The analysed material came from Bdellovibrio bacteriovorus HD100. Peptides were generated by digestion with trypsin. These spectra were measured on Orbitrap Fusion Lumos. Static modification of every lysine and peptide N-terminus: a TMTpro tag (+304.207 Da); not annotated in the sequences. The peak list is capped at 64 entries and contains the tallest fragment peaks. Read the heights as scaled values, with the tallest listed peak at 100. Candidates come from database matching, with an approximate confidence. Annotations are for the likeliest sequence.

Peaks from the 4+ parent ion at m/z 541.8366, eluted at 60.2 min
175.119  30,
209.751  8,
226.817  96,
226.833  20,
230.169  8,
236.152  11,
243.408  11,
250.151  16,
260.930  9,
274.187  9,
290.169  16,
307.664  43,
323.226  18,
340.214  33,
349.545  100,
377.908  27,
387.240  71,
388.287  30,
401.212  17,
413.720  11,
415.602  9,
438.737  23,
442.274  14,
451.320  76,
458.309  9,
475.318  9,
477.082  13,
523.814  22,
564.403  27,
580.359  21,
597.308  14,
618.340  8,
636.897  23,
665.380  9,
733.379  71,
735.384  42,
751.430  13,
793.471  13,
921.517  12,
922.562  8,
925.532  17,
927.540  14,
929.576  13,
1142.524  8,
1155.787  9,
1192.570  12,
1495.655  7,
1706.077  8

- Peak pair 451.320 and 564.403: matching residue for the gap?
  They sit 113.083 apart, and that matches leucine or isoleucine (L/I) (residue mass 113.084).

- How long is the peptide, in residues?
  Its length is 11 residues.

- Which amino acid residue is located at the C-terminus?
  Lysine [K].

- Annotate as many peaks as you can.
  y1 (451.320), y2 (564.403), y3(2+) (340.214), y4 (793.471), b2(2+) (250.151), b3(2+) (307.664), b4(2+) (523.814), b4(3+) (349.545), b5(2+) (580.359), b5(3+) (387.240), b6(2+) (636.897)

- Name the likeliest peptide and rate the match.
  1) GHDKLLVNDLK: 0.98

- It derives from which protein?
  Iron-containing redox enzyme family protein (Bd2464, Q6MKD5), residues 78 to 88.